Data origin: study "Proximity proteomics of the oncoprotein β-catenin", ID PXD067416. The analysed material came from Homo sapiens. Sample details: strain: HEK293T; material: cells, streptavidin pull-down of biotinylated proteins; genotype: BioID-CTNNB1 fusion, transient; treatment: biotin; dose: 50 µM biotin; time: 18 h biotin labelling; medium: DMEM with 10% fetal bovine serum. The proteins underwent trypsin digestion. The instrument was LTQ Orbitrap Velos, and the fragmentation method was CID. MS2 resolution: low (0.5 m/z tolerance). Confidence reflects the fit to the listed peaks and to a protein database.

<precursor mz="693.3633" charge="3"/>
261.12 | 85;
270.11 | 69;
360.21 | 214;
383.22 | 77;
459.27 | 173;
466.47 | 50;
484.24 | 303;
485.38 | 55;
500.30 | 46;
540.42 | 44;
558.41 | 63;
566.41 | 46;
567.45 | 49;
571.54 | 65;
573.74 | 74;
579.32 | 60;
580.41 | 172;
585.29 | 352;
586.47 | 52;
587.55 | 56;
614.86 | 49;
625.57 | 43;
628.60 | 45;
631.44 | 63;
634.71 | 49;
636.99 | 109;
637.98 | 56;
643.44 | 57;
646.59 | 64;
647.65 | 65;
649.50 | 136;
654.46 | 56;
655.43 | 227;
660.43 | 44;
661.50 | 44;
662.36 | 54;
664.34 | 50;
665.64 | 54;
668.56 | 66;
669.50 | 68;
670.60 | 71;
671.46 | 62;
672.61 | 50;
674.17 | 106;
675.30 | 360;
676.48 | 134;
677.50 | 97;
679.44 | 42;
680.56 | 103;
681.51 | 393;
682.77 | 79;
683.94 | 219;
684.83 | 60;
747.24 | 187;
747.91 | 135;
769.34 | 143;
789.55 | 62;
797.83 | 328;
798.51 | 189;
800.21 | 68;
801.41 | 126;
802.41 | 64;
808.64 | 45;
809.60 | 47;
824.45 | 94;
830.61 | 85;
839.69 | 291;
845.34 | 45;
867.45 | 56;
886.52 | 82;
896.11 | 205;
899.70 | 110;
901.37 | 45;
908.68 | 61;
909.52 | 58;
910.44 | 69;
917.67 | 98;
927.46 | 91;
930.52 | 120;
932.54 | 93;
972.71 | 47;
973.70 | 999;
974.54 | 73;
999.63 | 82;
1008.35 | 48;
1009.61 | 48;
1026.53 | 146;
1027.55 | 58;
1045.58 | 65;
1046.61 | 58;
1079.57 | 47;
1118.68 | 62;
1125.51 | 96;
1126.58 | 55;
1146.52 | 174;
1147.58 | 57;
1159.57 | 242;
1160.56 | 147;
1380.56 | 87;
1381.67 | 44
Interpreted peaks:
* 270.11 = y2
* 383.22 = y3
* 484.24 = y4
* 485.38 = y4 isotope
* 500.30 = b10++
* 540.42 = y9++
* 585.29 = y5 or b6
* 655.43 = b12++
* 747.24 = y13++ or b14++
* 769.34 = y7 or b8-H2O
* 797.83 = b15++
* 839.69 = b16-H2O++
* 886.52 = b9
* 896.11 = b17-H2O++
* 917.67 = y17++
* 932.54 = y8
* 973.70 = b18++
* 999.63 = b10
* 1079.57 = y9
* 1146.52 = b11
* 1147.58 = b11 isotope
* 1380.56 = b13
* 1381.67 = b13 isotope
ID: MLGSPVDSVLFYAITTLHN
Assignment confidence: 0.99
Mods: none; Molecular formula: C95H148N22O28S; Mass error: +6.1 ppm; Protein: Catenin beta-1 (CTNNB1, P35222); Protein positions: 243-261; Neutral mass: 2077.068 Da; Termini: one end was not made by the enzyme; Order taken from the database: M1-L2, G3-V9, I14-T15